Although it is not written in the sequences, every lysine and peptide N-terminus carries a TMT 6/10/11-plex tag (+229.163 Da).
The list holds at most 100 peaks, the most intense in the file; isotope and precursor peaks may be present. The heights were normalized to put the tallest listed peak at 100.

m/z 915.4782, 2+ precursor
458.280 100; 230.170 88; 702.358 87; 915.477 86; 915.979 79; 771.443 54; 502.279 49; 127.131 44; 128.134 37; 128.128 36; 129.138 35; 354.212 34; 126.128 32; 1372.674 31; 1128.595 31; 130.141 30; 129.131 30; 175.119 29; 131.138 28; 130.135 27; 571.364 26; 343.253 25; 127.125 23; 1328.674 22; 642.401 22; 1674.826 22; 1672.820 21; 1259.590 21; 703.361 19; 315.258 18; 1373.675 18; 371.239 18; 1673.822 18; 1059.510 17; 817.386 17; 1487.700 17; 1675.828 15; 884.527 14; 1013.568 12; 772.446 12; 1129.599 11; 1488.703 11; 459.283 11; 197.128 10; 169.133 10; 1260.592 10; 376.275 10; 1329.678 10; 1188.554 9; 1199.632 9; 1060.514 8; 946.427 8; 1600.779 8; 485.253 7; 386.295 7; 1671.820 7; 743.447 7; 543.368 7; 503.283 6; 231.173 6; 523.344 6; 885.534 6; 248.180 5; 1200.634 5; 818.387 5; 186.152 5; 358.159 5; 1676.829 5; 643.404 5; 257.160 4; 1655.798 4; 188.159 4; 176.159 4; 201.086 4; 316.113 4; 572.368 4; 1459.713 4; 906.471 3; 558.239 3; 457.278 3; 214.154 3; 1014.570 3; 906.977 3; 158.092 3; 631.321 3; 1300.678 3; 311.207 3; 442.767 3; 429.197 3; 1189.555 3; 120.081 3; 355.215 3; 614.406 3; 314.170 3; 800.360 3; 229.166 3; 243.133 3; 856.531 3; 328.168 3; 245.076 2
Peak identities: 175.119 y1+, 371.239 y3+, 502.279 y4+, 631.321 y5+, 702.358 y6+, 817.386 y7+, 946.427 y8+, 1059.510 y9+, 1188.554 y10+, 1259.590 y11+, 1372.674 y12+, 1487.700 y13+, 343.253 b1+, 458.280 b2+, 571.364 b3+, 642.401 b4+, 771.443 b5+, 884.527 b6+, 1013.568 b7+, 1128.595 b8+, 1199.632 b9+, 1328.674 b10+, 1459.713 b11+, 158.092 y1-NH3+, 257.160 y2-NH3+, 354.212 y3-NH3+, 485.253 y4-NH3+, 800.360 y7-NH3+, 315.258 a1+, 543.368 a3+, 614.406 a4+, 743.447 a5+, 856.531 a6+, 1300.678 a10+, 906.471 p-H2O++, 915.477 p++, 169.133 internal PV-CO, 197.128 internal PV, 201.086 internal AE, 243.133 internal EI, 245.076 internal ED, 314.170 internal IAE, 316.113 internal EDA, 328.168 internal MPV, 358.159 internal IED, 429.197 internal DIAE, 230.170 intact tag, 126.128 reporter ion, 127.125 reporter ion, 127.131 reporter ion, 128.128 reporter ion, 128.134 reporter ion, 129.131 reporter ion, 129.138 reporter ion, 130.135 reporter ion, 130.141 reporter ion, 131.138 reporter ion, 231.173 intact tag isotope, 355.215 y3-NH3+ isotope, 459.283 b2+ isotope, 503.283 y4+ isotope, 572.368 b3+ isotope, 643.404 b4+ isotope, 703.361 y6+ isotope, 772.446 b5+ isotope, 818.387 y7+ isotope, 885.534 b6+ isotope, 906.977 p-H2O++ isotope, 915.979 p++ isotope, 1014.570 b7+ isotope, 1060.514 y9+ isotope, 1129.599 b8+ isotope, 1189.555 y10+ isotope, 1200.634 b9+ isotope, 1260.592 y11+ isotope, 1329.678 b10+ isotope, 1373.675 y12+ isotope, 1488.703 y13+ isotope
Putative peptide: LDIAEIEDAEMPVR
Estimated confidence: confident
Modifications: only the fixed ones; Molecular formula: C76[13C]4H133N18[15N]O27S; Precursor mass error: -1.4 ppm; Source protein: Titin (sls, Q9I7U4); Species: Drosophila melanogaster; Observed mass: 1828.942 Da

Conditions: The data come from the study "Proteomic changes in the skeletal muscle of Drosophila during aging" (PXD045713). Sampled organism(s): Drosophila melanogaster. Proteolytic enzyme: trypsin. These are HCD spectra acquired on Orbitrap Fusion.